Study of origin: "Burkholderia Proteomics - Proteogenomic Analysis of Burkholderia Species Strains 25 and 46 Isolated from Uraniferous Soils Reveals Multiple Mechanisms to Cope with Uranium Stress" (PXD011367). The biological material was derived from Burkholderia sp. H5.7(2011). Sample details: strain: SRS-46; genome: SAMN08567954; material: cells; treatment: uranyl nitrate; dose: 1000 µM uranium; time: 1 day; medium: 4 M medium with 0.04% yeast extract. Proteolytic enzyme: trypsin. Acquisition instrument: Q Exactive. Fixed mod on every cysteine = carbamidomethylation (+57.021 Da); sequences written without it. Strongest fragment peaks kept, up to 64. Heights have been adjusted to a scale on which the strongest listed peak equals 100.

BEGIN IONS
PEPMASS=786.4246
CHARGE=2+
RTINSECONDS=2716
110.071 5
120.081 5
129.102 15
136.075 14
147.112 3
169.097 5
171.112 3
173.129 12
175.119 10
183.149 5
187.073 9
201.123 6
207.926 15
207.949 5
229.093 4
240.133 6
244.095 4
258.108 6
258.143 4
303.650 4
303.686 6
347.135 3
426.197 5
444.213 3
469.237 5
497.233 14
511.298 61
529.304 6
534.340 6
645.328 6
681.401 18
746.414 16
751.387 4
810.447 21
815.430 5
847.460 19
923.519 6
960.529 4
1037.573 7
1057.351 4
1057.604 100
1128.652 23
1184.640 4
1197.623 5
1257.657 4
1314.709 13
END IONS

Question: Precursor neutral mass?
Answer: The expression (m/z − 1.00728) × 2 evaluates to 1570.835 Da.

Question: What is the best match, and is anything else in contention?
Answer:
- GTVGEAPITPDFVLR - 99%

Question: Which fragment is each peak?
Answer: 175.119 y1 | 534.340 y4 | 746.414 y6 | 847.460 y7 | 1057.604 y9 | 529.304 y9^2 | 1128.652 y10 | 1314.709 y12 | 258.143 b3 | 444.213 b5 | 240.133 b3-18 | 426.197 b5-18 | 497.233 b6-18 | 169.097 internal AP | 173.129 internal TV-28 | 187.073 internal GE | 201.123 internal TV | 258.108 internal GEA | 120.081 Imm-F

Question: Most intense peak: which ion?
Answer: m/z 1057.604 is labelled y9, which refers to the last 9 residues (PITPDFVLR), charge 1+.

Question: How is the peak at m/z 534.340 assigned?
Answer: Peak at m/z 534.340, assigned y4: the last 4 residues (FVLR), charge 1+.

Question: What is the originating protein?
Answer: Phosphoglucosamine mutase (glmM, A0AAE8NF21, Burkholderia cepacia), residues 13 to 27; the same sequence is also encoded elsewhere (other genes: 1).